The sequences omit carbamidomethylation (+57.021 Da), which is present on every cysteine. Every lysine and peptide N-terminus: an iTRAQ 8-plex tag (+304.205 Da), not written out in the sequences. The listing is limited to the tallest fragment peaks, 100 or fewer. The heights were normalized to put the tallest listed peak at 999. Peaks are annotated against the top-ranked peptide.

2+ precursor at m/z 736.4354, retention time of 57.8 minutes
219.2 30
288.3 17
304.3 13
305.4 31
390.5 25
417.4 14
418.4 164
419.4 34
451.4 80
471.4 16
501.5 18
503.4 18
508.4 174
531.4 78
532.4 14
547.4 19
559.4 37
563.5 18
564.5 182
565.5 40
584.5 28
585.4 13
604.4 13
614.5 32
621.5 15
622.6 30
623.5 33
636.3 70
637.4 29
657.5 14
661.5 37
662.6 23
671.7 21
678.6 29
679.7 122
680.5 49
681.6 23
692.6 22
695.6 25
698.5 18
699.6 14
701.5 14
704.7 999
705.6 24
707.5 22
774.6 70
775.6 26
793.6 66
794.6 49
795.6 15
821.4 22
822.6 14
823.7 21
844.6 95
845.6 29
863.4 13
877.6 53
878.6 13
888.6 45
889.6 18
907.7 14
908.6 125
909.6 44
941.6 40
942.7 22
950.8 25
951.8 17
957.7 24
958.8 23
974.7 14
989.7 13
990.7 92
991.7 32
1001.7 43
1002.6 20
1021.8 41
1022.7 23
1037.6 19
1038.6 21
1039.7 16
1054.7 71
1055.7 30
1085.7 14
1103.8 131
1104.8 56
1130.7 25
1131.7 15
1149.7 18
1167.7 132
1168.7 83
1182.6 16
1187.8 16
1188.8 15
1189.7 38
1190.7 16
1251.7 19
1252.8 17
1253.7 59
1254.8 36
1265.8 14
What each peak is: y1 (451.4); y2 (564.5); y3 (679.7); y5 (941.6); y6 (1054.7); b1 (418.4); b2 (531.4); b3 (678.6); b4 (793.6); b5 (908.6); b6 (1021.8); a1 (390.5); b1 isotope (419.4); b2 isotope (532.4); y2 isotope (565.5); y3 isotope (680.5); b5 isotope (909.6); y5 isotope (942.7); b6 isotope (1022.7); y6 isotope (1055.7)
Candidate sequences:
* LLM[Oxidation]DDLK 0.99
Elemental formula: C51[13C]14H114N14[15N]2O19S
Mass error: -1.0 ppm
Explained intensity: 27%

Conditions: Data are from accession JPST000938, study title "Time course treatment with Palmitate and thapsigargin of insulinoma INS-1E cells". The sample was prepared from Rattus rattus. Sample details: material: INS-1E insulinoma cells; strain: INS-1E. The sample was digested using trypsin. MS/MS on LTQ Orbitrap Velos, fragmentation by CID. Expect fragment mass errors of up to 0.5 m/z.